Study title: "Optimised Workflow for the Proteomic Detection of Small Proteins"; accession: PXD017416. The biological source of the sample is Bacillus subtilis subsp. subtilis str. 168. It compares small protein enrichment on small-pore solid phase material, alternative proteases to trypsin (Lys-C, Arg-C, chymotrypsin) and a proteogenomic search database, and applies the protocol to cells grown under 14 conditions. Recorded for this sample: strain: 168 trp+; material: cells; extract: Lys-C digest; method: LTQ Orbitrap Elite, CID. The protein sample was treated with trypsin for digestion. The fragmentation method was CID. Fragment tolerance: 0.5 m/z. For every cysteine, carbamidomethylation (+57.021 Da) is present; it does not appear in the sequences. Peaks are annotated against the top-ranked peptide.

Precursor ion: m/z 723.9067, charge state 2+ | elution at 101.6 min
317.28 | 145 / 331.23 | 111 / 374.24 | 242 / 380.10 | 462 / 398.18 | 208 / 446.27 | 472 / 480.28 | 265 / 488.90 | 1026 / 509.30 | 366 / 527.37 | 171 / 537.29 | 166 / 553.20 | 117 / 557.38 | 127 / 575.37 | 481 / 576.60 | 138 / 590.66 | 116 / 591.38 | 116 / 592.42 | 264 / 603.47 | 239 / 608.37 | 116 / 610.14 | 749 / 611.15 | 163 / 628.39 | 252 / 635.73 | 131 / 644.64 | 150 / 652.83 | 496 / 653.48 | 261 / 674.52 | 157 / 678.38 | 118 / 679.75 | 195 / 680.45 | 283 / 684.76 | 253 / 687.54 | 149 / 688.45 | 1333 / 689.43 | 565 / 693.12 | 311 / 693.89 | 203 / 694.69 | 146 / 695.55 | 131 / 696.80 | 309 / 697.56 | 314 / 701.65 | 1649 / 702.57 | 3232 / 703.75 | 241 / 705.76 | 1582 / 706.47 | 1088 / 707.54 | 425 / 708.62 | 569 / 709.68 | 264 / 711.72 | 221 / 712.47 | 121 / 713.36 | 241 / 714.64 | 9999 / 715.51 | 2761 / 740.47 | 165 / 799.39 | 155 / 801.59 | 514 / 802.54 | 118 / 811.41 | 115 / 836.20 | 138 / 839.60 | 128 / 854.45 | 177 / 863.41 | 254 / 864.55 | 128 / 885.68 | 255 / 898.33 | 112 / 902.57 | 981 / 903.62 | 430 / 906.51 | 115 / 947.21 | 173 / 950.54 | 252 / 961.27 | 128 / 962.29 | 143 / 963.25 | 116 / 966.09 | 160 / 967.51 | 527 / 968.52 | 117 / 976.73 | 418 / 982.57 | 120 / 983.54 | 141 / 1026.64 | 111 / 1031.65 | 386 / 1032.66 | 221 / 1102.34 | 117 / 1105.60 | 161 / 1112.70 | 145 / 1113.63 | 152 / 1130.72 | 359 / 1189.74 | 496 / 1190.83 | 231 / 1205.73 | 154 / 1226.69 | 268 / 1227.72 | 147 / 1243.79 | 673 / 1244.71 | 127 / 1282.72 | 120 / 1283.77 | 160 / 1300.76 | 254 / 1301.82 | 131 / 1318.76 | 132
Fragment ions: 480.28 y4 | 488.90 y8(2+) | 603.47 y10(2+) | 714.64 p-H2O(2+) | 950.54 b8-NH3 | 967.51 b8 | 968.52 b8 iso1 | 976.73 y8 | 1130.72 b9 | 1226.69 b10-NH3 | 1227.72 b10-NH3 iso1 | 1243.79 b10 | 1244.71 b10 iso1 | 1300.76 b11 | 1301.82 b11 iso1
Best match: [Carbamyl]-VVNDIRVQYLGK 90%
Mods: carbamylation on the N-terminus
Theoretical neutral mass: 1445.7991 Da
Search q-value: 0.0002
Protein match: Phenylalanine--tRNA ligase alpha subunit (pheS, P17921)
Precursor neutral mass: 1445.799 Da